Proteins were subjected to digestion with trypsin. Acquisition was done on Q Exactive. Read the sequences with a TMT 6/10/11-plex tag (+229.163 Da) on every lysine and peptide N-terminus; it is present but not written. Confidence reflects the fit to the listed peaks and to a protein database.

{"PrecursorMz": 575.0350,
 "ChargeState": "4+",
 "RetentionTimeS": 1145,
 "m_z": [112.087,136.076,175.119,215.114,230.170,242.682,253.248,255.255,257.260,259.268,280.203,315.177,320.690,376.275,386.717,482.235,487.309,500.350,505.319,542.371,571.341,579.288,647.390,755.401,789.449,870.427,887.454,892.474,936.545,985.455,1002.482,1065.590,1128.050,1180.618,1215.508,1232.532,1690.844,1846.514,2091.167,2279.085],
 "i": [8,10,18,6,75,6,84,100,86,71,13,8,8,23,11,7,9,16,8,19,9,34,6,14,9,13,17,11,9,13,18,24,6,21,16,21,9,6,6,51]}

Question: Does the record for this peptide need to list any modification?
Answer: No reportable modification.

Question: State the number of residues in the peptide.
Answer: Length: 15 residues.

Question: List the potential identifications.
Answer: RRDDDDDDEKPSYGR 99%

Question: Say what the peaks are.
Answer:
112.09	Imm-R-NH3
136.08	Imm-Y
175.12	y1
215.11	y2-NH3
230.17	whole tag
320.69	b3-NH3++
386.72	b4++
482.24	y4
542.37	b2
579.29	y5
755.40	b4-NH3
870.43	b5-NH3
887.45	b5
936.55	y6
985.46	b6-NH3
1002.48	b6
1065.59	y7
1180.62	y8
1215.51	b8-NH3
1232.53	b8